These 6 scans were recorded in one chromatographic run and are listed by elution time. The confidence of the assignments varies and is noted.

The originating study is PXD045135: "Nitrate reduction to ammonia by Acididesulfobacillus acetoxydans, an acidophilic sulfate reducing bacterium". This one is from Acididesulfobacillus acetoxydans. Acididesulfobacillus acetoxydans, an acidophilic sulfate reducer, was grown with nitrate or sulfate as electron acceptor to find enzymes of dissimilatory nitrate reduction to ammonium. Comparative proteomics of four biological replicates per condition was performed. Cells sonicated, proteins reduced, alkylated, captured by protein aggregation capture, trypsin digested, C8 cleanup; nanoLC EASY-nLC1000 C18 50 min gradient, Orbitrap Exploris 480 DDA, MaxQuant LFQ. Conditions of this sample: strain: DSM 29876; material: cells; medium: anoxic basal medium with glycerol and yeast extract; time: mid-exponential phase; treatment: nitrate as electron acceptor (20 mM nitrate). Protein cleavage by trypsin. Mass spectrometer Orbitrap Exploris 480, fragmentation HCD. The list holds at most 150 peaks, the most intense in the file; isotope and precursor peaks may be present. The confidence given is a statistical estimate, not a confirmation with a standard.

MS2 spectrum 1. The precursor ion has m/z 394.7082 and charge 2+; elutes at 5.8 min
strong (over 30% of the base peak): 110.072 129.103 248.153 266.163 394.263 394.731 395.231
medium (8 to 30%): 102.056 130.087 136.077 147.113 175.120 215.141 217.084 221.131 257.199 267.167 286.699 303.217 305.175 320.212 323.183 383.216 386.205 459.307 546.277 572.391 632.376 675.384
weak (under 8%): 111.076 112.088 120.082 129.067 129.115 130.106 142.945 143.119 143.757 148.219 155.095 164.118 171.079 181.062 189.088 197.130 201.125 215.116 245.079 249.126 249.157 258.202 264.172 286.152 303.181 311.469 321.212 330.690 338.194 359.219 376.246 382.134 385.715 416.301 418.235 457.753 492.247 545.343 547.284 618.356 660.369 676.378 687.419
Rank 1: no peptide assigned

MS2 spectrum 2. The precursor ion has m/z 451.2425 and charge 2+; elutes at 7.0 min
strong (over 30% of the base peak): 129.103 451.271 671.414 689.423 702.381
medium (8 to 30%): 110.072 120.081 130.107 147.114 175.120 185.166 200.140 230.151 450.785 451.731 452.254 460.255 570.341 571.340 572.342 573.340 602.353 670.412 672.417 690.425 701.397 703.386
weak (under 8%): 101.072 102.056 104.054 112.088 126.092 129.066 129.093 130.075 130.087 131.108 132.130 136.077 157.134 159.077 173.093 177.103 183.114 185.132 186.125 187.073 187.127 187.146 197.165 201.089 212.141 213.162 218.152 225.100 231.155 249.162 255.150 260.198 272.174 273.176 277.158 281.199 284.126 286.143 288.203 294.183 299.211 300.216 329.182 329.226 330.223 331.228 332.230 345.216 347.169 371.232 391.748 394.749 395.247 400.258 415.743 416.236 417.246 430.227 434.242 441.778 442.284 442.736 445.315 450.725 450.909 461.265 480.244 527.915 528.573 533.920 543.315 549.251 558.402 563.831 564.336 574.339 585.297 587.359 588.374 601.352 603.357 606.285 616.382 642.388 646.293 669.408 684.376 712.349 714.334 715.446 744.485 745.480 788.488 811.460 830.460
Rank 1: AENK[Acetyl]EIR
Probability: 55%
Peak labels: y1 = 175.120, y5 = 701.397, immonium E = 102.056, y4^2 = 294.183, a2 = 173.093, y5-17 = 684.376, immonium R-17 = 112.088, precursor-17^2 = 442.736, y3 = 417.246, b2 = 201.089, immonium K(ac)-17 = 126.092, y2 = 288.203, y4 = 587.359

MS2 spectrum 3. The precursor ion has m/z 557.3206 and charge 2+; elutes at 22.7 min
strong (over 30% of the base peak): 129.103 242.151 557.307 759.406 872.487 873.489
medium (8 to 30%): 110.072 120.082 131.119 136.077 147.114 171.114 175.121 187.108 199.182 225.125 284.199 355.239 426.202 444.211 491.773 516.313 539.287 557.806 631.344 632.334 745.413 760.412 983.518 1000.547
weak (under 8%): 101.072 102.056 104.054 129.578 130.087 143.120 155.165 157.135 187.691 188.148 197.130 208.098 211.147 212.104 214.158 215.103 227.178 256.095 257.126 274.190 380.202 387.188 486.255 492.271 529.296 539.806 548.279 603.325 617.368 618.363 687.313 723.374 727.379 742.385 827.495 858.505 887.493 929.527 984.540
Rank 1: IQLQDELVR
Probability: 98%
Calculated mass: 1112.6190 Da
Precursor error: +6.9 ppm
Residues the ladder does not order: none
Peak labels: y7 = 872.487, b2 = 242.151, y6 = 759.406, y7 13C = 873.489, y5 = 631.344, y8-18^2 = 491.773, y1 = 175.121, y8 = 1000.547, y8-17 = 983.518, b2-17 = 225.125, b3 = 355.239, y6 13C = 760.412, y4 = 516.313, y8-18^2 13C = 492.271, immonium E = 102.056, y2 = 274.190, y6-17 = 742.385, b6 = 727.379, y6^2 = 380.202, immonium Q = 101.072, a2 = 214.158

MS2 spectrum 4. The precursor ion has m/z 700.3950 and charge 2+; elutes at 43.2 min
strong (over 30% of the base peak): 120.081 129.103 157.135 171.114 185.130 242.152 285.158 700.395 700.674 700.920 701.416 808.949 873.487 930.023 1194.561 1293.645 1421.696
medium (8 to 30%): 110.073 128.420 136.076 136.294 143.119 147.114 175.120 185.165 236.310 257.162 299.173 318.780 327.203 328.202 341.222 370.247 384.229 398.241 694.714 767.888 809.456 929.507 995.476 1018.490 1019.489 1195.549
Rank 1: GLAGVENVTELK[Acetyl]K
Probability: 75%
Peak labels: y1-18 = 129.103, precursor^2 = 700.395, b3 = 242.152, b2 = 171.114, y1 = 147.114, a5 = 370.247, b4 = 299.173, b5 = 398.241, a2 = 143.119

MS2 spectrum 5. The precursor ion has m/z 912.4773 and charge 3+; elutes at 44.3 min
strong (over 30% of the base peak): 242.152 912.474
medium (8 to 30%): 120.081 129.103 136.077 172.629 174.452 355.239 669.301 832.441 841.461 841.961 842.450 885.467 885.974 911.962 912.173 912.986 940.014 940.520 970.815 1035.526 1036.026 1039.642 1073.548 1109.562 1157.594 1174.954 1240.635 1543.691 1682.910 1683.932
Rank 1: unassigned

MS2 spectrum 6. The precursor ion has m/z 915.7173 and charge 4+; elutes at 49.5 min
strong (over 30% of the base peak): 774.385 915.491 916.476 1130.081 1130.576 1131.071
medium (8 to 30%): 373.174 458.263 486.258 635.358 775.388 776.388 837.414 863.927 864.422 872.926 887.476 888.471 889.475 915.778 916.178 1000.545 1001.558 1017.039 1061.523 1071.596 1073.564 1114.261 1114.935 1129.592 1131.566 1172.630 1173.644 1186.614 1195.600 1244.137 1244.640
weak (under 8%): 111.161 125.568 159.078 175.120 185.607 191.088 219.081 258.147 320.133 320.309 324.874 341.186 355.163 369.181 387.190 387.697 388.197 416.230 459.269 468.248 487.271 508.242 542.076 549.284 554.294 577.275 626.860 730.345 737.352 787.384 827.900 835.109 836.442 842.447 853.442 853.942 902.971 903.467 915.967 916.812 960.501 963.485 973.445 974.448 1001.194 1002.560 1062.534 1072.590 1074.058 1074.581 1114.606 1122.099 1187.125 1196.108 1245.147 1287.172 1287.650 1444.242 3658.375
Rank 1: ISGVEIMVEKEEEPKDK[Acetyl]ILEM[Oxidation]TIEELDLSVR
Probability: 40%
Lower-ranked matches: ISGVEIMVEKEEEPK[Acetyl]DKILEM[Oxidation]TIEELDLSVR (35%)
Peak labels for the first candidate: b5 = 486.258, a5 = 458.263, y9 = 1073.564, b5-18 = 468.248, y8 = 960.501, y21^2 = 1287.650, a5 13C = 459.269, b13^2 = 737.352, b3 = 258.147, y7^2 = 416.230, y1 = 175.120